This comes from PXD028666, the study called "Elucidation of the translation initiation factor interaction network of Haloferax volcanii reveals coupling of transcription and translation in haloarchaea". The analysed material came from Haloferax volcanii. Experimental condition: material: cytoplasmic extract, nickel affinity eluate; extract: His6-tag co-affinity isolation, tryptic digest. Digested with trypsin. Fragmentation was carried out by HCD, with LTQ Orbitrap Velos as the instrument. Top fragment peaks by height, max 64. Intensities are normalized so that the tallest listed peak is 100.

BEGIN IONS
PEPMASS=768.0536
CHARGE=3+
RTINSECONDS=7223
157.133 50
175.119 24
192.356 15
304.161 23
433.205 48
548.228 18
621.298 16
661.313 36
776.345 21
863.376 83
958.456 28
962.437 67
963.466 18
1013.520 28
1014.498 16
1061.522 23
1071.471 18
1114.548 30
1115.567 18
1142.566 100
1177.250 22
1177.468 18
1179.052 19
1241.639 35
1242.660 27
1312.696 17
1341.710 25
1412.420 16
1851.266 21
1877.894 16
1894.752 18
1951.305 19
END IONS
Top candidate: AISEVRDIEEVVVSDLDEER
Chance of being right: 0.99
PTMs: none | Chemical formula: C96H160N26O39 | Mass error: +2.3 ppm | Matched intensity: 60% | Backbone bonds with an ion: 11 of 19 | Residues the ladder does not order: A1-E9
Fragment matches: 1142.566 b10, 863.376 y7, 962.437 y8, 157.133 a2, 433.205 y3, 661.313 y5, 1241.639 b11, 1013.520 b9, 175.119 y1, 1061.522 y9, 304.161 y2, 776.345 y6, 548.228 y4